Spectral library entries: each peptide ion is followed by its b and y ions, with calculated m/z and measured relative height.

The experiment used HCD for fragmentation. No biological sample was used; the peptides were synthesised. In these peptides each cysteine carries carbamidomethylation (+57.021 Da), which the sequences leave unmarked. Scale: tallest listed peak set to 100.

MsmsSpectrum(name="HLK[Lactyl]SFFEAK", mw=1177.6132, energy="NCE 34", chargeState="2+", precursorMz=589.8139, m_z=[147.113,218.150,251.150,347.193,451.266,494.261,538.298,641.329,685.367,728.361,832.435,928.477,961.478,1041.562], i=[100,70,57,14,23,7,10,9,24,20,26,41,38,25], ion=["y1+","y2+","b2+","y3+","b3+","y4+","b4+","y5+","b5+","y6+","b6+","y7+","b7+","y8+"])

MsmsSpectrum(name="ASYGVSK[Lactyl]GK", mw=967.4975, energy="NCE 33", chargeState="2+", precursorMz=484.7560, m_z=[147.113,159.076,204.134,295.679,322.140,379.161,404.250,405.721,478.230,491.282,590.351,647.372,810.436,897.468], i=[2,12,13,1,1,4,17,6,1,57,23,100,30,7], ion=["y1+","b2+","y2+","y5++","b3+","b4+","y3+","y7++","b5+","y4+","y5+","y6+","y7+","y8+"])

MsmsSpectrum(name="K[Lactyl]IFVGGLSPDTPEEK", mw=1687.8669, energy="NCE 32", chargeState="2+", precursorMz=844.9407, m_z=[147.113,276.155,314.207,405.198,408.193,451.709,461.276,486.282,502.251,560.344,565.272,594.319,603.298,614.806,617.366,674.387,707.367,718.325,787.471,815.378,874.503,902.410,971.556,1015.494,1072.516,1086.583,1129.537,1187.631,1228.606,1375.674,1413.726,1488.758], i=[6,14,100,4,1,1,76,1,75,9,1,1,45,1,3,5,1,4,3,53,3,30,1,5,16,1,69,1,23,37,1,2], ion=["y1+","y2+","b2+","y3+","y7++","y8++","b3+","b9++","y4+","b4+","y11++","b11++","y5+","y12++","b5+","b6+","b13++","y6+","b7+","y7+","b8+","y8+","b9+","y9+","y10+","b10+","y11+","b11+","y12+","y13+","b13+","y14+"])

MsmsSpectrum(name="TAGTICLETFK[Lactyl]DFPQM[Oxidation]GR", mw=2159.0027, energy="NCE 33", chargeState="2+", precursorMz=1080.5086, m_z=[173.092,175.119,230.114,232.140,331.161,379.176,444.245,507.234,604.287,751.356,778.869,827.395,866.383,915.432,1066.499,1213.567,1314.615,1443.657,1556.730,1556.741,1653.783], i=[36,19,26,24,50,10,13,9,100,83,6,29,39,12,42,31,52,31,5,22,29], ion=["b2+","y1+","b3+","y2+","b4+","y3+","b5+","y4+","y5+","y6+","b13++","b14++","y7+","y14++","y8+","y9+","y10+","y11+","b13+","y12+","b14+"])

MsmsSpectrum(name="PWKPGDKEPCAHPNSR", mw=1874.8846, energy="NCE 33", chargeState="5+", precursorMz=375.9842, m_z=[175.119,237.127,262.151,284.139,305.656,376.194,405.219,412.234,421.190,469.717,473.247,488.893,598.282,598.285,610.306,681.336,681.343,684.310,841.373,938.426], i=[23,60,20,31,10,95,5,5,9,23,100,11,4,4,14,16,16,5,8,14], ion=["y1+","y4++","y2+","b2+","y5++","y3+","b7++","b3+","y7++","y8++","y4+","y13+++","b10++","y10++","y5+","b6+","y6+","y12++","y7+","y8+"])

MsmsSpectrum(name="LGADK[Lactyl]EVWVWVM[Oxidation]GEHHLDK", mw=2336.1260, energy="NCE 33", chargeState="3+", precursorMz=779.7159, m_z=[147.113,171.113,242.150,357.177,535.779,678.353,780.382,971.483,1070.552,1267.589], i=[14,5,2,1,1,4,38,100,56,2], ion=["y1+","b2+","b3+","b4+","b9++","b11++","b13++","b8+","b9+","y10+"])